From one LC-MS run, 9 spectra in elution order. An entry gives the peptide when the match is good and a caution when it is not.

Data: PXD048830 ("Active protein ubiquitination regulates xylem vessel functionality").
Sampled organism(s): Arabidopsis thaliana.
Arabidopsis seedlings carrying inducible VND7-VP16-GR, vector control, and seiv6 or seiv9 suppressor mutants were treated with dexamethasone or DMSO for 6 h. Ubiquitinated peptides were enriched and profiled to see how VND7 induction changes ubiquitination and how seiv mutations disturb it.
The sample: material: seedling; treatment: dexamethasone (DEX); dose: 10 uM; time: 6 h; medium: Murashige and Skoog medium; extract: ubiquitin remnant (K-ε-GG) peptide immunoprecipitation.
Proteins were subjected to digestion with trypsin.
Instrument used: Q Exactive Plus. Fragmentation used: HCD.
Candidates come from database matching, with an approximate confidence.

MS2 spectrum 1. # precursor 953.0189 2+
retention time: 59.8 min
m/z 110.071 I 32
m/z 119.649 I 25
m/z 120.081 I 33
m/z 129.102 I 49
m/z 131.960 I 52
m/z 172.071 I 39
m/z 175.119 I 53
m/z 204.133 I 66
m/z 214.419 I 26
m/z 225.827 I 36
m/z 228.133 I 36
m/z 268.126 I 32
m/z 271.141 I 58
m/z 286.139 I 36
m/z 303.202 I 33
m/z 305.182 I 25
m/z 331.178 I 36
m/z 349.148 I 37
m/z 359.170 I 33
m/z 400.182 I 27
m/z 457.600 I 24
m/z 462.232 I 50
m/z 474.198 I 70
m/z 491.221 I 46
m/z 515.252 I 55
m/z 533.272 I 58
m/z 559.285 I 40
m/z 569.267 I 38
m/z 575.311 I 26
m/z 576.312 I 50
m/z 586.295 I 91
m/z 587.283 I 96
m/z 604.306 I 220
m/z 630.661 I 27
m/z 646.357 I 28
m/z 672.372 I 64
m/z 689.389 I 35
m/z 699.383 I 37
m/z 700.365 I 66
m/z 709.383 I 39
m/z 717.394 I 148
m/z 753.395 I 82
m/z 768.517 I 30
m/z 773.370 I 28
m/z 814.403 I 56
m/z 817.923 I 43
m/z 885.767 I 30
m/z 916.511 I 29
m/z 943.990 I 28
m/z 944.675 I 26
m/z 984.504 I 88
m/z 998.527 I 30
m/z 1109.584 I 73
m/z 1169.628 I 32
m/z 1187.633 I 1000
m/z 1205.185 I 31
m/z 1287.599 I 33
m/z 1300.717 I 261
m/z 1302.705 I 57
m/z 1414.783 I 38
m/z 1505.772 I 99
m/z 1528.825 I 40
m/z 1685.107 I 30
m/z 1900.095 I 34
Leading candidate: AASFNIIPSSTGAAK(+114.04)AVGK selected as M+1
Estimated confidence: 90%
Backbone bonds with an ion: 6 of 18
Assigned peaks: 120.081 [immonium F], 129.102 [y1-H2O], 204.133 [y2], 228.133 [int(NI)], 303.202 [y3], 349.148 [int(SFN)], 359.170 [b4-H2O], 462.232 [int(SFNI)], 474.198 [b5-NH3], 491.221 [b5], 576.312 [a6], 586.295 [b6-H2O], 587.283 [b6-NH3], 604.306 [b6], 699.383 [b7-H2O], 700.365 [b7-NH3], 717.394 [b7], 916.511 [y9], 943.990 [p-NH3++], 1169.628 [y12-H2O], 1187.633 [y12], 1300.717 [y13]

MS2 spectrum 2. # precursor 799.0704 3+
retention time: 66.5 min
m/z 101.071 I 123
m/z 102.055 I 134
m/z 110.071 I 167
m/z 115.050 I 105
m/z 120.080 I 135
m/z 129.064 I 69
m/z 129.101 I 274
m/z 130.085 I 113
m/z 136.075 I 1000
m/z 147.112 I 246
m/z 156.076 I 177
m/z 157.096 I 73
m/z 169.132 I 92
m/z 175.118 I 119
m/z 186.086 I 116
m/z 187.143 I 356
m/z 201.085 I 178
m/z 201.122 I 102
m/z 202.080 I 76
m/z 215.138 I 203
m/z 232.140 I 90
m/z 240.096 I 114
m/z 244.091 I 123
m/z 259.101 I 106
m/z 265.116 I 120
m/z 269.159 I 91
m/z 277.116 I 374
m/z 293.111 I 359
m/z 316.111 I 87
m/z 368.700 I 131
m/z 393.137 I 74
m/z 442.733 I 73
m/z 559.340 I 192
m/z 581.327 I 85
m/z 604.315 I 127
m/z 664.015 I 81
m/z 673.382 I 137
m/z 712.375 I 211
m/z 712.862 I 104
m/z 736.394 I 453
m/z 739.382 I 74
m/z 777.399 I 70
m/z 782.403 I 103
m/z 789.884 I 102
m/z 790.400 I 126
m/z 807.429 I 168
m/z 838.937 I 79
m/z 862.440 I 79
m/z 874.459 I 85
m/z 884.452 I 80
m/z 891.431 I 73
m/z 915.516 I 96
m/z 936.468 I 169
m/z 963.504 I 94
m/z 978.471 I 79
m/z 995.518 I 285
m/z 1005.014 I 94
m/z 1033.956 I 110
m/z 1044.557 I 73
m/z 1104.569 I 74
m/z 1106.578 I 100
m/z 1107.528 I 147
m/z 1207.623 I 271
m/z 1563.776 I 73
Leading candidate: SNGQM(+15.99)LAINEIYEK(+114.04)NPTTIK selected as M+1
Estimated confidence: 98%
Backbone bonds with an ion: 11 of 19
Assigned peaks: 101.071 [immonium Q], 102.055 [immonium E], 129.101 [y1-H2O], 130.085 [y1-NH3], 136.075 [immonium Y], 147.112 [y1], 202.080 [b2], 259.101 [b3], 559.340 [y5], 604.315 [y9++], 673.382 [y6], 777.399 [p-CH4SO+++], 782.403 [y12++], 838.937 [y13++], 874.459 [y14++], 915.516 [y7], 995.518 [y16-H2O++], 1044.557 [y8], 1207.623 [y9], 1563.776 [y12]

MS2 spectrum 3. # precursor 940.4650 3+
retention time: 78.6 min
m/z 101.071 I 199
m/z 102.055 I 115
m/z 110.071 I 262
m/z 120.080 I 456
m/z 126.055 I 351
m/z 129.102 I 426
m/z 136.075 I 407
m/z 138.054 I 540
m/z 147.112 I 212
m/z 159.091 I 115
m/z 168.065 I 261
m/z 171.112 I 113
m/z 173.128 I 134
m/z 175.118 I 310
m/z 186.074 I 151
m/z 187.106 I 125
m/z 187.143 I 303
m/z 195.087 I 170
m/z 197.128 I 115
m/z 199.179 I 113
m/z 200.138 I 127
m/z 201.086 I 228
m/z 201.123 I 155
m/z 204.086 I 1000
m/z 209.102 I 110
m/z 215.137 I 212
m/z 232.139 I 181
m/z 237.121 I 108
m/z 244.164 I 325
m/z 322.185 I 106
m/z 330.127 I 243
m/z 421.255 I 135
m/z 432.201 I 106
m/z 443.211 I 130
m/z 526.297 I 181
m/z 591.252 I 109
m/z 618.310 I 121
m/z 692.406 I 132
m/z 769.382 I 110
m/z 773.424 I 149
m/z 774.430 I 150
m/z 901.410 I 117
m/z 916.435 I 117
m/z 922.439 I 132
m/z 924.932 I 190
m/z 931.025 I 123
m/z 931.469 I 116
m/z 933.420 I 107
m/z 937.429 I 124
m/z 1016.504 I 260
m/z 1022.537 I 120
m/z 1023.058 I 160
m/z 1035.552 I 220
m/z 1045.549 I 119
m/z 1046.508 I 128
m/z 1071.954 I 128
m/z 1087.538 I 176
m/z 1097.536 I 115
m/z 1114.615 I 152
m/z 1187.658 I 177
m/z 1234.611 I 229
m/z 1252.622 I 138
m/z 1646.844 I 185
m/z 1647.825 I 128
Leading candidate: AEEILAK(+114.04)TPN(+0.98)GYMLQQFENPANPK selected as M+1
Estimated confidence: 65%
Alternatives: AEEILAK(+114.04)TPNGYMLQ(+0.98)QFENPANPK selected as M+1, 5%; AEEILAK(+114.04)TPNGYMLQQ(+0.98)FENPANPK selected as M+1, 5%; something unlisted, 25%
Assigned peaks under the best match: 101.071 [immonium Q], 102.055 [immonium E], 120.080 [immonium F], 129.102 [y1-H2O], 136.075 [immonium Y], 147.112 [y1], 201.086 [b2], 244.164 [y2], 330.127 [b3], 443.211 [b4], 526.297 [y5], 769.382 [y7], 916.435 [y8], 924.932 [y16++], 1016.504 [b17-H2O++]

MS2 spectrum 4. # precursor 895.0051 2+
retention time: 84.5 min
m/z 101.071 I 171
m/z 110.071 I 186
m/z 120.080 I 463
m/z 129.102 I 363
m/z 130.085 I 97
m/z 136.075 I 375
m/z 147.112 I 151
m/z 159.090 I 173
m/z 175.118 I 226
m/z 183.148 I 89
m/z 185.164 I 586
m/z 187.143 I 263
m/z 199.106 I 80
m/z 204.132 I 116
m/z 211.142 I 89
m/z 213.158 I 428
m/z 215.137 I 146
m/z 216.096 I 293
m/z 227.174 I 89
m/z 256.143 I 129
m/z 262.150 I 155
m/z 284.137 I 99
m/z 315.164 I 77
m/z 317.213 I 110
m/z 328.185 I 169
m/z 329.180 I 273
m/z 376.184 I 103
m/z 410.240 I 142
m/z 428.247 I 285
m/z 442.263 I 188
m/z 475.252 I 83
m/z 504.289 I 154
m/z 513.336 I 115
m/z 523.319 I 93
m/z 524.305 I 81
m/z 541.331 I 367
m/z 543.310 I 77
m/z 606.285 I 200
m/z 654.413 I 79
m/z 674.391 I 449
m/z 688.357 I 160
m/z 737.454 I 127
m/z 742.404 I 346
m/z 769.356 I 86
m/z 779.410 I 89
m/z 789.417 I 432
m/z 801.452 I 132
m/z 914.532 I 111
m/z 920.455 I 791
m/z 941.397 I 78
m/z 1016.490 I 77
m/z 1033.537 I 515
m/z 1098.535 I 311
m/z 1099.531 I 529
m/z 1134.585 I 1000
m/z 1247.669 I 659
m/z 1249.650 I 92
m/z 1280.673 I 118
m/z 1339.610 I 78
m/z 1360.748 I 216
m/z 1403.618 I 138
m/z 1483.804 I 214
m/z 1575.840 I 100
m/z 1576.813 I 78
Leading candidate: IVSQLLTLMDGLK(+114.04)SR selected as M+1
Estimated confidence: 99%
Backbone bonds with an ion: 11 of 14
Assigned peaks: 101.071 [immonium Q], 175.118 [y1], 185.164 [a2], 187.143 [int(LT-CO)], 213.158 [b2], 215.137 [int(LT)], 216.096 [int(SQ)], 227.174 [int(LL)], 262.150 [y2], 315.164 [int(VSQ)], 329.180 [int(SQL)], 410.240 [b4-H2O], 428.247 [b4], 442.263 [int(SQLL)], 504.289 [y3], 513.336 [a5], 523.319 [b5-H2O], 524.305 [b5-NH3], 541.331 [b5], 654.413 [b6], 674.391 [y5], 737.454 [b7-H2O], 789.417 [y6], 920.455 [y7], 1033.537 [y8], 1134.585 [y9], 1247.669 [y10], 1360.748 [y11], 1575.840 [y13]

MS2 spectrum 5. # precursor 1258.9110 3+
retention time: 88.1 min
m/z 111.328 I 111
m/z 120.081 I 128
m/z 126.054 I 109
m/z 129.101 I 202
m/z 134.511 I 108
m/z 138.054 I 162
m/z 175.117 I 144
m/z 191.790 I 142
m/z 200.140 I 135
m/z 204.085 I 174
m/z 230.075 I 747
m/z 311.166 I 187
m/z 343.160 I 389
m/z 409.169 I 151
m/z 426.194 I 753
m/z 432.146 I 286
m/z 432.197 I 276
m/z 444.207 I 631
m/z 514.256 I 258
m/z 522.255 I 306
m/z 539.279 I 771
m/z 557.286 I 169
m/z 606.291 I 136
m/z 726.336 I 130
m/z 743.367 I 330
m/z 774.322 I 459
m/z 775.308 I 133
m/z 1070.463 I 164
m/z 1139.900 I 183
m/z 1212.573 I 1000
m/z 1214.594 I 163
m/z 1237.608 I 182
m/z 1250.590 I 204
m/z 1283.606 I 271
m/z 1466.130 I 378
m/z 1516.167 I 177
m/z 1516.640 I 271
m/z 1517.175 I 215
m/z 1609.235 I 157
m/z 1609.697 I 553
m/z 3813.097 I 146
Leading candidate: DNLTLWTSDMQDDVADDIK(+114.04)EAAPAAAKPADEQQS selected as M+1
Estimated confidence: 55%
Alternatives: something unlisted, 45%
Assigned peaks: 200.140 [int(AK)], 230.075 [b2], 343.160 [b3], 426.194 [b4-H2O], 444.207 [b4], 514.256 [int(K(+114.04)EAA)], 539.279 [b5-H2O], 557.286 [b5], 726.336 [b6-NH3], 743.367 [b6], 774.322 [y7], 1212.573 [y12], 1283.606 [y13], 1516.167 [y28++]

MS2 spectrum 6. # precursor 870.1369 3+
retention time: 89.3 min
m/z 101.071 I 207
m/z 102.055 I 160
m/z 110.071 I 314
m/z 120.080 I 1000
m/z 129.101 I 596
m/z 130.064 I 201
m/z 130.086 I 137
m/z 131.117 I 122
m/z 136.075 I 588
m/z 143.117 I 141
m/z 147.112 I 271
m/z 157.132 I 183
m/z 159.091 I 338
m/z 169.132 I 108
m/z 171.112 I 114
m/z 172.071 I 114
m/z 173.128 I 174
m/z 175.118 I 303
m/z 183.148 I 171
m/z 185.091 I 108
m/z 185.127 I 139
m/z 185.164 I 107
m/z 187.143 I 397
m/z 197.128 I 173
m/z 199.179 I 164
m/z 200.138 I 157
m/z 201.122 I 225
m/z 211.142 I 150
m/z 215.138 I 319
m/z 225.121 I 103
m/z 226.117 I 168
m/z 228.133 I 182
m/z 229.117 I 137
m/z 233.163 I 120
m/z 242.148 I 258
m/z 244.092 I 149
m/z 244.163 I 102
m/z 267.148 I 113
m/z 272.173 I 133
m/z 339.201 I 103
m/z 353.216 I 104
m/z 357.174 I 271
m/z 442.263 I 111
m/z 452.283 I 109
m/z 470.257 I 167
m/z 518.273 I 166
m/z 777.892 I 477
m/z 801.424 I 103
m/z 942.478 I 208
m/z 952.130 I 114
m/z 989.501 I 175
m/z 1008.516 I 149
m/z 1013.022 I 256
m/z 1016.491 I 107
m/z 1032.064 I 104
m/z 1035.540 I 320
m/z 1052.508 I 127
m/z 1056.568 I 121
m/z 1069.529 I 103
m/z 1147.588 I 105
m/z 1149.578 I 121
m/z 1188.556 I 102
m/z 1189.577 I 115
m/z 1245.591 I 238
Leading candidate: LQDILPQIISQLGPDNMDNLK(+114.04)K selected as M+1
Estimated confidence: 80%
Alternatives: something unlisted, 20%
Assigned peaks: 101.071 [immonium Q], 129.101 [y1-H2O], 130.086 [y1-NH3], 147.112 [y1], 225.121 [b2-NH3], 242.148 [b2], 357.174 [b3], 442.263 [a4], 470.257 [b4], 1013.022 [y17++], 1188.556 [y9], 1245.591 [y10]

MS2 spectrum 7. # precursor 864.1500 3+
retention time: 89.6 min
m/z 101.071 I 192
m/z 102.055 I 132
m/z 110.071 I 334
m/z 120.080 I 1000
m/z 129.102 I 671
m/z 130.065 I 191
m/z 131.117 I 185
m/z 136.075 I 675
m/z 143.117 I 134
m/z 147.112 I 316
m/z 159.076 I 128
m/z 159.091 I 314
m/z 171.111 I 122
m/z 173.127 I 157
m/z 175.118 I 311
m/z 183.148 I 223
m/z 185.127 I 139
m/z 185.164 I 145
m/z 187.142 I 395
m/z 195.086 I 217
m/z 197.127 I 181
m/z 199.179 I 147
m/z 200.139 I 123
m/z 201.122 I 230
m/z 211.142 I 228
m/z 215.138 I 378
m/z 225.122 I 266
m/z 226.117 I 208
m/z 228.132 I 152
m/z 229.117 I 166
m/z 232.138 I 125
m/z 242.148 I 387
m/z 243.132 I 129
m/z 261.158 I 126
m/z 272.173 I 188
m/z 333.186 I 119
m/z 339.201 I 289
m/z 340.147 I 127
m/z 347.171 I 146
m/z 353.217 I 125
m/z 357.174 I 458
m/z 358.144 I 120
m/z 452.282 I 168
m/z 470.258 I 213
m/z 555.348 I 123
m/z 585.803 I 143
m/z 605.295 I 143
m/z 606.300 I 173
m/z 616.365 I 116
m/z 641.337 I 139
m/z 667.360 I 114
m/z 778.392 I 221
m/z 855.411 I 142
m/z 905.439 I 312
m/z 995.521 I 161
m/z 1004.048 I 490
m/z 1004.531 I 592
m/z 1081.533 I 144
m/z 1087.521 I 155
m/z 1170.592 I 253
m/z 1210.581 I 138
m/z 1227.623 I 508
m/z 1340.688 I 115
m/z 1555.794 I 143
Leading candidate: LQDILPQIISQLGPDNLDNLK(+114.04)K selected as M+1
Estimated confidence: 85%
Alternatives: something unlisted, 15%
Backbone bonds with an ion: 8 of 21 | Source protein: Nascent polypeptide-associated complex subunit beta (At1g73230, Q9CAT7)
Assigned peaks: 101.071 [immonium Q], 129.102 [y1-H2O], 147.112 [y1], 225.122 [b2-NH3], 242.148 [b2], 339.201 [int(LPQ)], 340.147 [b3-NH3], 357.174 [b3], 452.282 [int(ILPQ)], 470.258 [b4], 585.803 [y9++], 995.521 [y17-NH3++], 1004.048 [y17++], 1170.592 [y9], 1227.623 [y10], 1555.794 [y13]

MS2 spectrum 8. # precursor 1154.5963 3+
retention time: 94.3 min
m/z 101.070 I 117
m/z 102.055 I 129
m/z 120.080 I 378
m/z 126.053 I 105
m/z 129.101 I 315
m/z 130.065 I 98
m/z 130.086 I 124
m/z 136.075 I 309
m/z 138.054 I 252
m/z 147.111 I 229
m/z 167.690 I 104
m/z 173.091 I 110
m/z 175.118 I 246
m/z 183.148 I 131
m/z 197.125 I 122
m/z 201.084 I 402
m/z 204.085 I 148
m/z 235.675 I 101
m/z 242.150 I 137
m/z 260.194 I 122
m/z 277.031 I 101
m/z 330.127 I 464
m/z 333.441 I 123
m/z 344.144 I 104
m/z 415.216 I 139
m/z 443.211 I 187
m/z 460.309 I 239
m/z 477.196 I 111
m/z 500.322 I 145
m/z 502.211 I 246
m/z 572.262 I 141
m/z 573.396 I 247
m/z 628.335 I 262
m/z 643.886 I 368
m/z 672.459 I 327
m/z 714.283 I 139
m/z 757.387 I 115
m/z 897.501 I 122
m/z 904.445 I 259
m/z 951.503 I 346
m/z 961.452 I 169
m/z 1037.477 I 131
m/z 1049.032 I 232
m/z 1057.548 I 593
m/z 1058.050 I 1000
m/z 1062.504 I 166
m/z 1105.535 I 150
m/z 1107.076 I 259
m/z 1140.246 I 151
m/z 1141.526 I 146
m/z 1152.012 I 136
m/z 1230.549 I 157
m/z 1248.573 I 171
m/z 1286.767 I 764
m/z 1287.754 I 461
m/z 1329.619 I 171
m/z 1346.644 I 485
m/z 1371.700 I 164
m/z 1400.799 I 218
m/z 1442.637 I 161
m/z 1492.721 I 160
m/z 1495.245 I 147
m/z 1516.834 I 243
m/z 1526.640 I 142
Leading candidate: AEEIFEK(+114.04)TGQVPDPTSTDNPEFQIVLSIIK selected as M+2
Estimated confidence: 95%
Backbone bonds with an ion: 15 of 29
Assigned peaks: 101.070 [immonium Q], 102.055 [immonium E], 120.080 [immonium F], 129.101 [y1-H2O], 130.086 [y1-NH3], 147.111 [y1], 173.091 [a2], 197.125 [int(VP)], 201.084 [b2], 242.150 [int(QI)], 260.194 [y2], 330.127 [b3], 415.216 [a4], 443.211 [b4], 460.309 [y4], 502.211 [int(PTSTD)], 572.262 [b5-H2O], 573.396 [y5], 643.886 [y11++], 672.459 [y6], 951.503 [y17++], 961.452 [b7], 1049.032 [y19-NH3++], 1057.548 [y19++], 1058.050 [y19++ M+1], 1062.504 [b8], 1107.076 [y20++], 1230.549 [b10-NH3], 1286.767 [y11], 1329.619 [b11-NH3], 1346.644 [b11], 1400.799 [y12]

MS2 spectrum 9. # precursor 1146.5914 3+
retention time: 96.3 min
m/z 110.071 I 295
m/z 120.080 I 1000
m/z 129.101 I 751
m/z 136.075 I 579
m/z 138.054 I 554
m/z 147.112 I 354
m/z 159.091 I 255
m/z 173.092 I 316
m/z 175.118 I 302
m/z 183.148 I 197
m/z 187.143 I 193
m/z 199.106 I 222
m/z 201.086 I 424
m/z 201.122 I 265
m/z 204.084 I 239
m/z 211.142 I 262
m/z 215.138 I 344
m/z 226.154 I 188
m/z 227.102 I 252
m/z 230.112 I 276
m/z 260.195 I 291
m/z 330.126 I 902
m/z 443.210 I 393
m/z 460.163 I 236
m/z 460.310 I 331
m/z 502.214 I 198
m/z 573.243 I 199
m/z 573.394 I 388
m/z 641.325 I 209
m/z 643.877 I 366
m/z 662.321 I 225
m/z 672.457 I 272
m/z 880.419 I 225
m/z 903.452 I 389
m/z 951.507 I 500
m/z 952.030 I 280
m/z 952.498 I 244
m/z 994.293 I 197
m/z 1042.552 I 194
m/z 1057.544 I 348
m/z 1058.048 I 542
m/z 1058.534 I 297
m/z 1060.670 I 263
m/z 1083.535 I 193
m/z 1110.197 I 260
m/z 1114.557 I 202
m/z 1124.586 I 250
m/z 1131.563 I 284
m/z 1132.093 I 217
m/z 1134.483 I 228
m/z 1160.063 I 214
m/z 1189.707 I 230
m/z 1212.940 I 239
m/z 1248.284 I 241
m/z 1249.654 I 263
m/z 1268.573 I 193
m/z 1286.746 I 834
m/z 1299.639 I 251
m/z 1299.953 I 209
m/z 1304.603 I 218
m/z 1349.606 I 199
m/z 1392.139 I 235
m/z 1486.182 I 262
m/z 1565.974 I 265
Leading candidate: AEEIFAK(+114.04)NGTFPDPTSTDNPEFQIVLSIIK selected as M+2
Estimated confidence: 95%
Alternatives: AEEIFAK(+114.04)N(+0.98)GTFPDPTSTDNPEFQIVLSIIK selected as M+1, 5%
Either deamidation, or the instrument picked a heavier isotope.
Backbone bonds with an ion: 15 of 29 | Source protein: Adenosylhomocysteinase 2 (SAHH2, Q9LK36)
Assigned peaks under the best match: 120.080 [immonium F], 129.101 [y1-H2O], 147.112 [y1], 173.092 [a2], 187.143 [y3++], 201.086 [b2], 260.195 [y2], 330.126 [b3], 443.210 [b4], 460.310 [y4], 502.214 [int(PTSTD)], 573.394 [y5], 643.877 [y11++], 672.457 [y6], 903.452 [b7], 951.507 [y17++], 1057.544 [y19++], 1058.048 [y19++ M+1], 1060.670 [y9], 1189.707 [y10], 1286.746 [y11], 1304.603 [b11-H2O]